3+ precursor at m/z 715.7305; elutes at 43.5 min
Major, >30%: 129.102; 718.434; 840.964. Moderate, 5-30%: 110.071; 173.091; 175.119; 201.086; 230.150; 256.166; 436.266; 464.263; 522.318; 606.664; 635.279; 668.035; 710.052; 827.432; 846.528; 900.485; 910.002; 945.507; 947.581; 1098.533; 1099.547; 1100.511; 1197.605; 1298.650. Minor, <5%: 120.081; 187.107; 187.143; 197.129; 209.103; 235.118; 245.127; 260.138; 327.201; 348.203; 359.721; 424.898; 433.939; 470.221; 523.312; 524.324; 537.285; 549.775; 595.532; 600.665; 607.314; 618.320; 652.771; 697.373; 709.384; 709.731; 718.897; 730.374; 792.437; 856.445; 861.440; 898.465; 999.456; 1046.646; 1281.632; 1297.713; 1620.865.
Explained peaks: 175.12: y(1) +R | 522.32: y(4) +PHL | 718.43: y(6) +PV | 359.72: y(6)²⁺ | 846.53: y(7) +K | 947.58: y(8) +T | 1046.65: y(9) +V | 718.90: y(12)²⁺ +FQD | 792.44: y(13)²⁺ +F | 840.96: y(14)²⁺ +P | 668.04: y(17)³⁺ +LAH | 256.17: b(3) +AAL | 327.20: b(4) +A | 464.26: b(5) +H | 1098.53: b(10) | 549.78: b(10)²⁺ | 1197.61: b(11) +V | 1298.65: b(12) +T | 900.49: y(15)-H2O²⁺ | 1281.63: b(12)-NH3 | 436.27: a(5) | 197.13: internal PV | 209.10: internal AH | 230.15: internal TK | 235.12: internal HP | 245.13: internal PF | 348.20: internal PHL | 635.28: internal PFFQD | 110.07: Imm-H | 120.08: Imm-F
Putative IDs:
- AALAHPFFQDVTKPVPHLR selected as M+1 (highly likely)
Bonds covered: 12 of 18
Protein: Cyclin-dependent kinase 2 (CDK2, P24941)
Protein positions: 279-297
Organism: Homo sapiens
Precursor neutral mass: 2144.170 Da (M+1 peak)

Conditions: Origin (species): Homo sapiens. Proteolytic enzyme: trypsin. Fragmentation was carried out by HCD.